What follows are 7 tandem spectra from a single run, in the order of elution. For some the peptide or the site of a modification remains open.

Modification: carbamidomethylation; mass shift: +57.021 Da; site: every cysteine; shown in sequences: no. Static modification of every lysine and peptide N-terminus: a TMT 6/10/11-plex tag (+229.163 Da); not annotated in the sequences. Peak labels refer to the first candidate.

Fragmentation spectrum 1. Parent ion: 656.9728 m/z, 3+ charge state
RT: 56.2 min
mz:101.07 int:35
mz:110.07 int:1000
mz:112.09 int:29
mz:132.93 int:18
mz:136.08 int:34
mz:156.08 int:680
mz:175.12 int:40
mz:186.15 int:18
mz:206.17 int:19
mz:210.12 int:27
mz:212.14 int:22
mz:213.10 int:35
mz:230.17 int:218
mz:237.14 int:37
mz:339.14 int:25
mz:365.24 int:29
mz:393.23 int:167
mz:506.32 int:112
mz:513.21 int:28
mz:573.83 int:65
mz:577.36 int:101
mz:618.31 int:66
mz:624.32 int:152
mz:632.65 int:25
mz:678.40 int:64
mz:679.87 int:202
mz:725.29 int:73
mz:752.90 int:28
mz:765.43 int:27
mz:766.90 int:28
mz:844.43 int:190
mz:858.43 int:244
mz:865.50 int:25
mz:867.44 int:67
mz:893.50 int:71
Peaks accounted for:
y1 156.08
y2 213.10
b1 393.23
b2 506.32
b3 577.36
b4 678.40
b5 765.43
b6 893.50
b8++ 573.83
b10++ 679.87
b12++ 766.90
y4-H3PO4 339.14
y6-H3PO4 513.21
y8-H3PO4 725.29
b15-H3PO4++ 858.43
a1 365.24
a6 865.50
prec-H3PO4+++ 624.32
immonium Q 101.07
immonium H 110.07
immonium R-NH3 112.09
immonium Y 136.08
cleaved tag 230.17
Ranking:
- YLATSQPRPDSSGS(ph)GH (65%)
- YLATSQPRPDSS(ph)GSGH (20%)
- YLATSQPRPDS(ph)SGSGH (10%)
These differ only in where the modification sits.
Observed mass: 1967.897 Da

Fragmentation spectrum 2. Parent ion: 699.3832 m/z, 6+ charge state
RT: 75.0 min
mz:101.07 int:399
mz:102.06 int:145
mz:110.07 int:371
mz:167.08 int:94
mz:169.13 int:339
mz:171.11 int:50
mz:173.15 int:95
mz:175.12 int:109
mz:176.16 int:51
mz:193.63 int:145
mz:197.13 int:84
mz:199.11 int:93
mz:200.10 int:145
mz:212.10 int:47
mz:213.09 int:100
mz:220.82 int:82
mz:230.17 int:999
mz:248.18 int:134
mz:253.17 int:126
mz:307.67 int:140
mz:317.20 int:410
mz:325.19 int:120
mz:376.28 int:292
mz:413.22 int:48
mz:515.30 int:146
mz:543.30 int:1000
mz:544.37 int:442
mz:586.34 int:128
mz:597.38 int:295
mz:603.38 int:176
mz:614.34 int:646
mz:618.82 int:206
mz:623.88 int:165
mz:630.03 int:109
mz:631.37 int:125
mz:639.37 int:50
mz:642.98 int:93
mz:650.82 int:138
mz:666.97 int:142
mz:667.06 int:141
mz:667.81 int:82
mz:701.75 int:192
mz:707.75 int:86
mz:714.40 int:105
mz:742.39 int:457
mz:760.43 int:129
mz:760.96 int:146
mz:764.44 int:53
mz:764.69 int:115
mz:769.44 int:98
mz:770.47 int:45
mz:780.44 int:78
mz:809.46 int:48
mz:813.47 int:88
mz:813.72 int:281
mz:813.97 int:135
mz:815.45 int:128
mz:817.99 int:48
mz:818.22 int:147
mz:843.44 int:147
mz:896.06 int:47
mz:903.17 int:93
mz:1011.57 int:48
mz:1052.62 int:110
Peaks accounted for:
y1 376.28
y3 544.37
y12+++ 630.03
b1 317.20
b3 543.30
b4 614.34
b5 742.39
b6 843.44
y7-H2O++ 639.37
y10-H3PO4++ 760.96
a3 515.30
a4 586.34
a5 714.40
a6 815.45
internal PVQ 325.19
immonium Q 101.07
immonium E 102.06
immonium H 110.07
cleaved tag 230.17
Ranking:
- SPEAQTPVQEEAKHPTDIRPPEQVKS(ph)PAK (80%)
- SPEAQT(ph)PVQEEAKHPTDIRPPEQVKSPAK (10%)
These differ only in where the modification sits.
Observed mass: 4190.256 Da

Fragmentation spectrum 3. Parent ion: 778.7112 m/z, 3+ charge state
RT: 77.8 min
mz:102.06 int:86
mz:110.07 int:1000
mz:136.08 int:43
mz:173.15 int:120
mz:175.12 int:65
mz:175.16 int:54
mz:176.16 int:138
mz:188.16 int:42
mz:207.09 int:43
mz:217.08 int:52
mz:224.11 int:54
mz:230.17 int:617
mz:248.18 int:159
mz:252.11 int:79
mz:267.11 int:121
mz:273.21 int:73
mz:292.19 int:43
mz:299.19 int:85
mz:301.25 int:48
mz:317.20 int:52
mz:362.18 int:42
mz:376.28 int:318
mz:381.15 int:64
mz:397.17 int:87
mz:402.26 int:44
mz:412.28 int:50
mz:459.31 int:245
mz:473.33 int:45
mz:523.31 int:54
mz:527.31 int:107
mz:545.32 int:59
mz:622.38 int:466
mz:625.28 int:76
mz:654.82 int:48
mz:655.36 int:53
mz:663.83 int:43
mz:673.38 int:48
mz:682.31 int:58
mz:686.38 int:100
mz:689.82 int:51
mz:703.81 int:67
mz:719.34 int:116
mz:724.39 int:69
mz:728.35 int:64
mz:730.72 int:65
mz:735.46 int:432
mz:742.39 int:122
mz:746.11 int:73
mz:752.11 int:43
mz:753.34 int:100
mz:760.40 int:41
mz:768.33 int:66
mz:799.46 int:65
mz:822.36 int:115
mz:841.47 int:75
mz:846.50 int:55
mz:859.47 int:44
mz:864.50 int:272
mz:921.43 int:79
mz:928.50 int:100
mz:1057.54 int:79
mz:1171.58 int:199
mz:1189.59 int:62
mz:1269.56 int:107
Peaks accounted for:
y1 376.28
y2 523.31
y3 686.38
y4 799.46
y5 928.50
y8++ 654.82
b1 397.17
b3 625.28
b4 682.31
b5 753.34
b10 1269.56
b11++ 703.81
b12++ 768.33
y2-CH4SO 459.31
y3-CH4SO 622.38
y4-CH4SO 735.46
y5-CH4SO 864.50
b2-H3PO4 412.28
b3-H3PO4 527.31
b5-H3PO4 655.36
b6-H3PO4 742.39
b6-H2O 822.36
b7-H3PO4 841.47
b7-H2O 921.43
b9-H3PO4 1057.54
b10-H3PO4 1171.58
b12-H3PO4++ 719.34
internal SE 217.08
internal NH-CO 224.11
internal NH 252.11
internal HE 267.11
internal ENH 381.15
immonium E 102.06
immonium H 110.07
immonium Y 136.08
cleaved tag 230.17
Ranking:
- S(ph)LDGASVSENHEIYM(ox)K (98%)
Calculated mass: 2333.1016 Da | Precursor error: +4.3 ppm | Intensity explained: 77% | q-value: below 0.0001 | Observed mass: 2333.112 Da | Order not shown by the fragments: L2-D3, S6-S8, E9-N10

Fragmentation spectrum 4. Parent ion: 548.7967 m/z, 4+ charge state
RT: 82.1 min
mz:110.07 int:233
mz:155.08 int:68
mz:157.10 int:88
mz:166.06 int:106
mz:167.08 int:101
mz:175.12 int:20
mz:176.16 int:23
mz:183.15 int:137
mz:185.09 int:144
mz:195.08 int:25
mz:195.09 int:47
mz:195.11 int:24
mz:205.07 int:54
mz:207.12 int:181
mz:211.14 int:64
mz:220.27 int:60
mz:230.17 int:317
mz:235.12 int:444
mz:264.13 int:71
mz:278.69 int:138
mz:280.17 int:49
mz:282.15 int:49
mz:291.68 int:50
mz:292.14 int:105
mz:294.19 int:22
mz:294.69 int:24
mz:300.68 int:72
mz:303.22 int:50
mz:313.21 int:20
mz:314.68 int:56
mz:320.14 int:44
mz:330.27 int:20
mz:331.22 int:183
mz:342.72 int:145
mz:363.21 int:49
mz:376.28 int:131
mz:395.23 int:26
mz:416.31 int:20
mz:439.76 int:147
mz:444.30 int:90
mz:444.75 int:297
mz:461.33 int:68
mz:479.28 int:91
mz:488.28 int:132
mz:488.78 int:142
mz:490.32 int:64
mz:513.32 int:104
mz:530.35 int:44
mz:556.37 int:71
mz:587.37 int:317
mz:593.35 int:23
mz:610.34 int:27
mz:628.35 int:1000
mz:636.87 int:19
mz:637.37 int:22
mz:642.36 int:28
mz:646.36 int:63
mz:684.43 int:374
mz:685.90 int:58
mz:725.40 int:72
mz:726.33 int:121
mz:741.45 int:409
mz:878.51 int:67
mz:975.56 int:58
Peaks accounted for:
y1 376.28
y2 490.32
y3 587.37
y3++ 294.19
y4 684.43
y4++ 342.72
y5 741.45
y6 878.51
y6++ 439.76
y7 975.56
y7++ 488.28
y9++ 593.35
y10++ 636.87
b1 331.22
b2 444.30
b4 726.33
b3-H3PO4 513.32
b4-H3PO4 628.35
b5-H3PO4 725.40
a1 303.22
a2 416.31
internal GP 155.08
internal PS-CO 157.10
internal PS-H2O 167.08
internal PL-CO 183.15
internal PS 185.09
internal HG 195.09
internal PP 195.11
internal PH-CO 207.12
internal PL 211.14
internal PH 235.12
internal PPS-H2O 264.13
internal PPS 282.15
internal PHG 292.14
internal PSPL 395.23
immonium H 110.07
cleaved tag 230.17
y7++ isotope 488.78
y10++ isotope 637.37
Ranking:
- TLS(ph)DPPSPLPHGPPNK (99%)
Calculated mass: 2191.1444 Da | Precursor error: +6.0 ppm | Intensity explained: 79% | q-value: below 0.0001 | Observed mass: 2191.158 Da | Order not shown by the fragments: S3-D4, P8-L9

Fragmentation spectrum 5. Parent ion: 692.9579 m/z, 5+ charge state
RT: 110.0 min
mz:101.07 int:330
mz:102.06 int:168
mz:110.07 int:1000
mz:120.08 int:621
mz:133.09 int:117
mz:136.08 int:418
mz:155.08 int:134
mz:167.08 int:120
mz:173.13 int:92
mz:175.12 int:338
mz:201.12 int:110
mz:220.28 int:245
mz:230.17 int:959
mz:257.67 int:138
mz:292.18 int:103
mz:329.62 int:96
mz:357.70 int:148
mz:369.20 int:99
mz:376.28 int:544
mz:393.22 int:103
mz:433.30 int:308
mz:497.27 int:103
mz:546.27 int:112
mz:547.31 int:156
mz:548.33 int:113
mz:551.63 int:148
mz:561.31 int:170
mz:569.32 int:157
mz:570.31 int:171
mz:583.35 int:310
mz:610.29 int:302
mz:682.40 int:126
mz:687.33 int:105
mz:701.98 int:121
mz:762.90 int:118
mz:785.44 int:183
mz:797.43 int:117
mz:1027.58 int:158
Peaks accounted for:
y1 175.12
y3 369.20
y5 569.32
y6 682.40
y7 797.43
b3++ 257.67
b10++ 546.27
b11++ 610.29
b13++ 687.33
b4-H3PO4 583.35
b4-H3PO4++ 292.18
b10-H3PO4++ 497.27
b11-H3PO4++ 561.31
internal PG 155.08
internal TV-CO 173.13
internal TV 201.12
immonium Q 101.07
immonium H 110.07
immonium F 120.08
cleaved tag 230.17
Ranking:
- RAGS(ph)PAGAGGQPGFAGVLHGPQDGVIDLTVGHR (90%)
Calculated mass: 3459.7364 Da | Precursor error: +4.8 ppm | Intensity explained: 61% | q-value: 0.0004 | Observed mass: 3459.753 Da | Order not shown by the fragments: R1-G3, S4-G10, P12-G13, F14-I26, T29-V30, G31-H32

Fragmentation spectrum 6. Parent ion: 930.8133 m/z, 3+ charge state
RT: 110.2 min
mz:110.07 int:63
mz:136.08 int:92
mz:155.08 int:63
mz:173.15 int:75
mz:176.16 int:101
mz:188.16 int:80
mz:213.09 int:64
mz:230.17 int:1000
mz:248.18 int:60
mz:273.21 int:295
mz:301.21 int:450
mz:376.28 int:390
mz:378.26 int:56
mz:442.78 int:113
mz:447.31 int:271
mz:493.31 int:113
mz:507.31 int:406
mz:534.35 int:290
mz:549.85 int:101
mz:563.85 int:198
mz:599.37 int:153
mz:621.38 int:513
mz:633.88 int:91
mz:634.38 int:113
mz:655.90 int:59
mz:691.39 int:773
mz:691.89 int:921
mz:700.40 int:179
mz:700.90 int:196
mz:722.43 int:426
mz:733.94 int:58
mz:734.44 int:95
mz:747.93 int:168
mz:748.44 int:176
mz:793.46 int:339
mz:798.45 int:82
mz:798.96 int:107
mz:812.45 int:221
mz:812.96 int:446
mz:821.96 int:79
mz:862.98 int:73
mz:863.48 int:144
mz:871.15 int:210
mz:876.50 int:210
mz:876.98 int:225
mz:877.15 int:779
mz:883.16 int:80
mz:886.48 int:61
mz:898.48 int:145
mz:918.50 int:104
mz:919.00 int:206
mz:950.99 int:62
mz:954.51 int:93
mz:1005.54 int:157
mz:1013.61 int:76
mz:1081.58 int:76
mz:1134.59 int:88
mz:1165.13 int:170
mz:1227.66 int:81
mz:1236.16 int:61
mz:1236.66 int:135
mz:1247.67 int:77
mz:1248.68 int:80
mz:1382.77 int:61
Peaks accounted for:
y1 376.28
y2 447.31
y3 534.35
y4 621.38
y5 722.43
y6 793.46
b1 301.21
b3++ 378.26
b4++ 442.78
b5 1013.61
b5++ 507.31
b6++ 563.85
b7++ 599.37
y7-CH4SO 876.50
y8-CH4SO 1005.54
y9-CH4SO 1134.59
y10-CH4SO 1247.67
b8-H3PO4++ 633.88
b9-H3PO4++ 691.39
b10-H3PO4++ 747.93
b11-H3PO4++ 812.45
b12-H3PO4++ 876.98
a1 273.21
cleaved tag 230.17
b8-H3PO4++ isotope 634.38
b9-H3PO4++ isotope 691.89
b10-H3PO4++ isotope 748.44
y10-CH4SO isotope 1248.68
Ranking:
- APKEELAS(ph)DLEEM(ox)ATSSAK (99%)
Calculated mass: 2789.4014 Da | Precursor error: +6.0 ppm | Intensity explained: 64% | Observed mass: 2789.418 Da | Order not shown by the fragments: P2-K3, S8-M13

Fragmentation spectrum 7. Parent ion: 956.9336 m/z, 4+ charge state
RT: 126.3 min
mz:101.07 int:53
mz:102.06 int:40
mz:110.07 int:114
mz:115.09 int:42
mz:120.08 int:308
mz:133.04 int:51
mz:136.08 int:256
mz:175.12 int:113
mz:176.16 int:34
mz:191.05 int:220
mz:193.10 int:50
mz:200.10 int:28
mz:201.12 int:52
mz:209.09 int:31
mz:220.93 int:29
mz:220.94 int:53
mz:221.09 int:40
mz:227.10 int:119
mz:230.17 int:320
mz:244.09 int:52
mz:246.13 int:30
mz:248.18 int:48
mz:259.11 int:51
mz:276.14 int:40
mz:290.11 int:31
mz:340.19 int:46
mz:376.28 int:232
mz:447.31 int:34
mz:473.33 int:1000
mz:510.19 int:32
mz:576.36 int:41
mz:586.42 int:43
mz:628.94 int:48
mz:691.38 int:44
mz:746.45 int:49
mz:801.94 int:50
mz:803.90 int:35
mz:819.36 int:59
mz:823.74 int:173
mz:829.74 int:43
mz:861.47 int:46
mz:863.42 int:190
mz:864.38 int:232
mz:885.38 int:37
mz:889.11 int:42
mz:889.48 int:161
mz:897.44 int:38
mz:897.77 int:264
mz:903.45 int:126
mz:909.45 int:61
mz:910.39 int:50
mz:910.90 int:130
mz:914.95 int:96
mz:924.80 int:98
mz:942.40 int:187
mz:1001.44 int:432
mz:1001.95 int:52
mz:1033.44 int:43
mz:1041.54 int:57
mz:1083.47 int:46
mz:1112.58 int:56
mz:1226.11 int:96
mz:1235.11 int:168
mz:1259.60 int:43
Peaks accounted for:
y1 376.28
y2 473.33
y3 586.42
y4 746.45
y5 861.47
b6 864.38
b7 1001.44
b15-H3PO4++ 942.40
internal GY-CO 193.10
internal IS 201.12
internal GY 221.09
internal QD 244.09
internal FQ 276.14
immonium Q 101.07
immonium E 102.06
immonium H 110.07
immonium F 120.08
immonium C(cam) 133.04
immonium Y 136.08
cleaved tag 230.17
Ranking:
- ESESSDHPPM(ox)VS(ph)EEDISVGYSTFQDCLPK (60%)
- ESESSDHPPM(ox)VSEEDISVGY(ph)STFQDCLPK (10%)
- ESESSDHPPM(ox)VSEEDIS(ph)VGYSTFQDCLPK (10%)
- ESESSDHPPM(ox)VSEEDISVGYS(ph)TFQDCLPK (5%)
These differ only in where the modification sits.
Observed mass: 3823.705 Da

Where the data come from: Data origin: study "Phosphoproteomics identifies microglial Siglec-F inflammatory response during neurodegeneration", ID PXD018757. Organism of origin: Mus musculus. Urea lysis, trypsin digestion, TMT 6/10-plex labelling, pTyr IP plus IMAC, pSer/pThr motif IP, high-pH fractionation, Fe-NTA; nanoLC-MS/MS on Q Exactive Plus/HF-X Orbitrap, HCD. Recorded for this sample: method: TMT labelled, phosphopeptide enrichment, LC-MS/MS. The proteins were cleaved with trypsin. The peptide ions were fragmented by HCD.